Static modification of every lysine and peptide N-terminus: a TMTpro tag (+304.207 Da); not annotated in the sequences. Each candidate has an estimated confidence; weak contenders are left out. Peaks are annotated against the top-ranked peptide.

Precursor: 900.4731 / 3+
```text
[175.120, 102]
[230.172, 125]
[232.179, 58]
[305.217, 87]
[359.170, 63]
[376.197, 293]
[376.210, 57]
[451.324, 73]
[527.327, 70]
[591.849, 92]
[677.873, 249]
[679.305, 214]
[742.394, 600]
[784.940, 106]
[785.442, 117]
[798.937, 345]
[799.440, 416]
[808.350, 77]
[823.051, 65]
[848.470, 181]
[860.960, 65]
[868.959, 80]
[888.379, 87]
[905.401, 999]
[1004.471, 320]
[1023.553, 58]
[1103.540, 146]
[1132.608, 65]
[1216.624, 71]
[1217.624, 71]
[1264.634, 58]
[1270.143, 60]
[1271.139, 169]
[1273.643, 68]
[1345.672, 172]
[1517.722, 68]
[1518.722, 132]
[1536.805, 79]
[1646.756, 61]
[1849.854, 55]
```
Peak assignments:
175.120  y1 +R
376.197  y3 +NS
679.305  y6 +TSD
808.350  y7 +E
905.401  y8 +P
1004.471  y9 +V
1103.540  y10 +V
1216.624  y11 +L
1345.672  y12 +E
1517.722  y14 +GD
1646.756  y15 +E
527.327  b4 2+
591.849  b5 2+ +E
677.873  b7 2+ +GD
742.394  b8 2+ +E
798.937  b9 2+ +L
848.470  b10 2+ +V
359.170  y3-NH3
888.379  y8-NH3
305.217  whole tag
799.440  b9 2+ M+1
1217.624  y11 M+1
Candidate: NKMAEGDELVVPETSDNSR
Probability: 99%
Not ruled out: none
PTMs: only the fixed ones
Mass error: +9.1 ppm
Share of listed intensity explained: 76%
Backbone bonds with an ion: 11 of 18
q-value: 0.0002
Species: Mus musculus
Measured neutral mass: 2698.397 Da

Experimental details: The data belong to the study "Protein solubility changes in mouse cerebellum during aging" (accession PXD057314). Organism of origin: Mus musculus. Enzyme used for proteolysis: trypsin. MS instrument: Orbitrap Exploris 480 | fragmentation: HCD.